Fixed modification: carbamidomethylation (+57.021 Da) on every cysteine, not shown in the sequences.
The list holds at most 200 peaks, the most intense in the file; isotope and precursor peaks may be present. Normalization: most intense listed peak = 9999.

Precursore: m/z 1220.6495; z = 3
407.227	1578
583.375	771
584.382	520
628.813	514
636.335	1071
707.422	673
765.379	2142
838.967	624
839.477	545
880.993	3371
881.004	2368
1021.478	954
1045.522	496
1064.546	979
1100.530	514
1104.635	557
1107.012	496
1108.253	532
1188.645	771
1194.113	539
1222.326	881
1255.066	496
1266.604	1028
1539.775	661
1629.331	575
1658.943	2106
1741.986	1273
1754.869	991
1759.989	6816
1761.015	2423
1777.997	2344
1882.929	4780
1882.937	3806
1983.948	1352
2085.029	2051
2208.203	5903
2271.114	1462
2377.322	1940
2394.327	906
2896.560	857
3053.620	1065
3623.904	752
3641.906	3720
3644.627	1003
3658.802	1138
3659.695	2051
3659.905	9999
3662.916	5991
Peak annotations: y3 at 407.227; y5 at 636.335; y6 at 765.379; y8 at 1064.546; y10 at 1266.604; y16 at 1882.929; y17 at 1983.948; y18 at 2085.029; y20 at 2271.114; b6 at 583.375; b16^2 at 838.967; b17 at 1777.997; b21 at 2208.203; b23 at 2394.327; b16-H2O at 1658.943; b17-H2O at 1759.989; b17-NH3^2 at 880.993; b23-NH3 at 2377.322; b23-H2O^2 at 1188.645; precursor at 3659.905; b6 M+1 at 584.382
Likeliest peptide: ITLALATSKVDYLSVTTPYGISVSDWIEQTYPK
Match probability: 0.90
Chemical formula: C169H263N37O53; Mass error: +6.7 ppm; Source protein: Capsid and scaffold protein (A0A6M4B771); Position in protein: 261-293; Measured neutral mass: 3658.927 Da; Stretches of unproven order: I1-A6, T7-L13, S14-V15, P18-I21, S22-V23, S24-D25, W26-I27, Q29-T30, Y31-K33

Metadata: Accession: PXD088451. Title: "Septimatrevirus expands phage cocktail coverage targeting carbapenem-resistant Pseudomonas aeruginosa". Digest: trypsin. The data come from timsTOF HT.